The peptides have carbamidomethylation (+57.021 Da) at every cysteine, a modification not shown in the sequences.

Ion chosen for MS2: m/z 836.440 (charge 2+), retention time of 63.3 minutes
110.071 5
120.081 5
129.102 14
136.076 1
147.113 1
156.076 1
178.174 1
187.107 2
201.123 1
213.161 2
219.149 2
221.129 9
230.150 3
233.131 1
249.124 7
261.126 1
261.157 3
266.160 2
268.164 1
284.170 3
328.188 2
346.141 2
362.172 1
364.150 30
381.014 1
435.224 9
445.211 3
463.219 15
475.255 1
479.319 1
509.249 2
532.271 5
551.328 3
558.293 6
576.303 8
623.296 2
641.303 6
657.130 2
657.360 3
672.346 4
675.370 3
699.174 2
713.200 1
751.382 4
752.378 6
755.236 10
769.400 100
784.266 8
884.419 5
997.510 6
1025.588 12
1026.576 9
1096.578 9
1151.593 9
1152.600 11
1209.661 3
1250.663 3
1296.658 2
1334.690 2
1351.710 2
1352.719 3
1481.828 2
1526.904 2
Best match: TFDVIVIDPPWQNK
Confidence: confident, 99%
Cleavages seen: 10 of 13
Protein: N(6)-adenine-specific methyltransferase METTL4 (METTL4, Q8N3J2)
Species: Homo sapiens
Order not shown by the fragments: T1-F2, P10-Q12
Interpreted peaks: 147.113 [y1]; 261.157 [y2]; 672.346 [y5]; 769.400 [y6]; 884.419 [y7]; 997.510 [y8]; 1096.578 [y9]; 1209.661 [y10]; 249.124 [b2]; 364.150 [b3]; 463.219 [b4]; 576.303 [b5]; 675.370 [b6]; 129.102 [y1-H2O]; 752.378 [y6-NH3]; 346.141 [b3-H2O]; 445.211 [b4-H2O]; 558.293 [b5-H2O]; 657.360 [b6-H2O]; 221.129 [a2]; 435.224 [a4]; 213.161 [int. VI]; 328.188 [int. DVI]; 362.172 [int. FDV]; 475.255 [int. FDVI]; 509.249 [int. PPWQ]; 623.296 [int. PPWQN]; 120.081 [imm(F)]

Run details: Sample species: Homo sapiens. The proteins had been digested by trypsin. Fragmentation: HCD.